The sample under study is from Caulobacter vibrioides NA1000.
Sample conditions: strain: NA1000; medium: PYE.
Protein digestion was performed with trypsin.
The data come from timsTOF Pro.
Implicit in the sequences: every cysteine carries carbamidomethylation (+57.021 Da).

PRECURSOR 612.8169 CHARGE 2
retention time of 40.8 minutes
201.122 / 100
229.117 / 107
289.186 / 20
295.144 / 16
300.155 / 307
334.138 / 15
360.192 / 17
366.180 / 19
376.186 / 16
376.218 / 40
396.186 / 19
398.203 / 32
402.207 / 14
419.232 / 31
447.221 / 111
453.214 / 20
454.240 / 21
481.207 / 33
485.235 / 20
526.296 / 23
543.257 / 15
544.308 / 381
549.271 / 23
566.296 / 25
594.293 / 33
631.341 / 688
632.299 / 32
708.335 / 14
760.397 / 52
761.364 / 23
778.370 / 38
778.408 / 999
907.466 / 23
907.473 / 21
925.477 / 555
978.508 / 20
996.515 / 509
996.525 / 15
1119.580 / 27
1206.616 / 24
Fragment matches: 289.186: y3; 376.218: y4; 544.308: y6; 631.341: y7; 778.408: y8; 925.477: y9; 996.515: y10; 229.117: b2; 300.155: b3; 447.221: b4; 594.293: b5; 778.370: b7; 526.296: y6-H2O; 760.397: y8-H2O; 907.466: y9-H2O; 454.240: y9-H2O++; 978.508: y10-H2O; 201.122: a2; 566.296: a5; 295.144: FF internal; 366.180: AFF internal; 398.203: PASAA internal; 453.214: AFFS internal
Shortlist:
1. DIAFFSPASAAK, probability 0.99
Modifications: none
Error: +0.5 ppm
Bonds covered: 8 of 11
Organism: Caulobacter vibrioides
Observed mass: 1223.619 Da
Order taken from the database: D1-I2, A10-K12